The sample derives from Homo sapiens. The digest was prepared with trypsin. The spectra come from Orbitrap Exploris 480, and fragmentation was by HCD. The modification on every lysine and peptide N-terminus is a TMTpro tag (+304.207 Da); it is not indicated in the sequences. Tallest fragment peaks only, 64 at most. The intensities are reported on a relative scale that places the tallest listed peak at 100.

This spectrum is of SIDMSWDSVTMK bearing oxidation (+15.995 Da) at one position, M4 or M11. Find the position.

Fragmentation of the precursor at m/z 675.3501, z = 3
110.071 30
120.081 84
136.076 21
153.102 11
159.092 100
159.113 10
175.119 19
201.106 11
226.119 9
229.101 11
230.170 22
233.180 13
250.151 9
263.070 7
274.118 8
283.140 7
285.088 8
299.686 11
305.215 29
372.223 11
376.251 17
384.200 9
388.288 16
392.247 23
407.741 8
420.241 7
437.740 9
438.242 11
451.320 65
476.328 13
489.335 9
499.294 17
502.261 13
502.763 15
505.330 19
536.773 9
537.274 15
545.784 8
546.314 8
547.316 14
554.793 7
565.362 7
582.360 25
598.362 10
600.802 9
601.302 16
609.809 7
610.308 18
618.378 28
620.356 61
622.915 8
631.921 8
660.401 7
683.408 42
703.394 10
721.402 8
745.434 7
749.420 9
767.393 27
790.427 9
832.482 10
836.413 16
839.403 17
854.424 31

y3 at 683.408, b4 at 767.393 and b5 at 854.424 will fit M4 but will not fit M11. The site is M4: SIDM[+15.9949]SWDSVTMK.

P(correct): 99%
Fragment matches:
* 159.092 = Imm-W
* 305.215 = cleaved tag
* 392.247 = b1
* 451.320 = y1
* 505.330 = b2
* 582.360 = y2
* 620.356 = b3
* 683.408 = y3
* 703.394 = b4-CH4SO
* 767.393 = b4
* 790.427 = b5-CH4SO
* 836.413 = b5-H2O
* 854.424 = b5